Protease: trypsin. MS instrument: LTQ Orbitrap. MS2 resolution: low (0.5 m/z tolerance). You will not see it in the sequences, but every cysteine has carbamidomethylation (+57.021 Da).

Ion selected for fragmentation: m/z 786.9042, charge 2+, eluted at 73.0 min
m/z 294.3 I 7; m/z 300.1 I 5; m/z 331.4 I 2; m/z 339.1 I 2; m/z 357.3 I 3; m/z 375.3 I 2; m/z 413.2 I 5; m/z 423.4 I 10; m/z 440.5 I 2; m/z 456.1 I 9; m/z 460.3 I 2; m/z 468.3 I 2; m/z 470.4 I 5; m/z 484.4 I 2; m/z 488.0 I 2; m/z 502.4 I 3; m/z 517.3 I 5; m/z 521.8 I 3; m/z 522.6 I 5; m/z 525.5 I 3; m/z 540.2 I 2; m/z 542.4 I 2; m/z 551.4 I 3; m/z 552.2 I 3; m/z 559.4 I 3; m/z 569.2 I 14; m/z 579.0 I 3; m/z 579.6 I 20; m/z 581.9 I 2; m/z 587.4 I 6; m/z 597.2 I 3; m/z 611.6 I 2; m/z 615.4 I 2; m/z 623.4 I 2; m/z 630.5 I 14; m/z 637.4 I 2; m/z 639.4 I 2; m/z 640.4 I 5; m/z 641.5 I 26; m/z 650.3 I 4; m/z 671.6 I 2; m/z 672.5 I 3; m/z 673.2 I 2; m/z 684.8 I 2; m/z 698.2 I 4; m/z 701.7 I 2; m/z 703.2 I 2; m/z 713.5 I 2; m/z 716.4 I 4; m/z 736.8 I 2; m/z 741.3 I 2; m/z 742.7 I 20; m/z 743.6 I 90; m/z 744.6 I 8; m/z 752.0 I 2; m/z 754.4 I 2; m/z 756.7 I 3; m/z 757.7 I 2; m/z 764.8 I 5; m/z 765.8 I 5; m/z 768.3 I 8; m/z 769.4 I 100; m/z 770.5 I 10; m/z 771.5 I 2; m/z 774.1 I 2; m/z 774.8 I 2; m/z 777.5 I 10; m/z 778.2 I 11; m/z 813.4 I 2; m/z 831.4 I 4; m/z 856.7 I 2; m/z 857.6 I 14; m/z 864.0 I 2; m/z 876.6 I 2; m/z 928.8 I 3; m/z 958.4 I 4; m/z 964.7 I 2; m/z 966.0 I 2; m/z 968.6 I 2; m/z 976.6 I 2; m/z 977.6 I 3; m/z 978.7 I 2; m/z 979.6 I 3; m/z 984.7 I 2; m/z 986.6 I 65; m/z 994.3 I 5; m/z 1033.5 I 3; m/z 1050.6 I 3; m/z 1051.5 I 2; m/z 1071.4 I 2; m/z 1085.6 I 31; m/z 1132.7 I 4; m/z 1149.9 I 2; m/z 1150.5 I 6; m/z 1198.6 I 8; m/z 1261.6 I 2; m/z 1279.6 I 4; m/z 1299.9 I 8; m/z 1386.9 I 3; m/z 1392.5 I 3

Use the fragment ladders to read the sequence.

Taking the precursor at m/z 786.9042 with its charge of 2+, we get a neutral mass of 1571.794 Da.

From the C-terminus, the y series, with water plus one proton (19.018) as its origin:
y2 294.3: +275.3 = maybe C(+57.02) + D, or F + K/Q, or K/Q + M(+15.99); order not shown
y3 423.4: +129.1 = E
y4 522.6: +99.2 = V
y5 579.6: +57.0 = G
y6 742.7: +163.1 = Y
y7 857.6: +114.9 = D
y8 986.6: +129.0 = E
y9 1085.6: +99.0 = V
y10 1198.6: +113.0 = L/I
y11 1299.9: +101.3 = T
y12 1386.9: +87.0 = S
End of the y ladder to MH+: 185.9 = W

With a proton (1.007) as the starting point, the b ladder from the N-terminus reads:
b ion 587.4: +586.4 = residues left unassigned
b ion 716.4: +129.0 = E
b ion 831.4: +115.0 = D
b ion 1150.5: +319.1 = maybe R + Y; order not shown
b ion 1279.6: +129.1 = E
Subtract the last b ion from the whole peptide (MH+, less water): 275.2 = maybe C(+57.02) + D, or F + K/Q, or K/Q + M(+15.99); order not shown

Sequence with mass gaps: WSTLVEDYGVE[275.3 Da]. Read L as L or I.

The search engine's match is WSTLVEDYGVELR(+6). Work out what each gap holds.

The gap of 275.3 is LR(+6), calculated 275.205.
Total: 1571.793 Da calculated, 1571.794 Da from the precursor.

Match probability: 98%
Fragment assignments: y2 (294.3), b3-H2O (357.3), y3 (423.4), a4 (460.3), b4-H2O (470.4), y4 (522.6), a5 (559.4), b5-H2O (569.2), y5 (579.6), b5 (587.4), y11-H2O++ (641.5), b6 (716.4), y6 (742.7), precursor-H2O++ (778.2), b7 (831.4), y7 (857.6), y8-H2O (968.6), b8-H2O (976.6), y8 (986.6), b9-H2O (1033.5), y9 (1085.6), b10-H2O (1132.7), b10 (1150.5), y10 (1198.6), b11 (1279.6), y11 (1299.9), y12 (1386.9)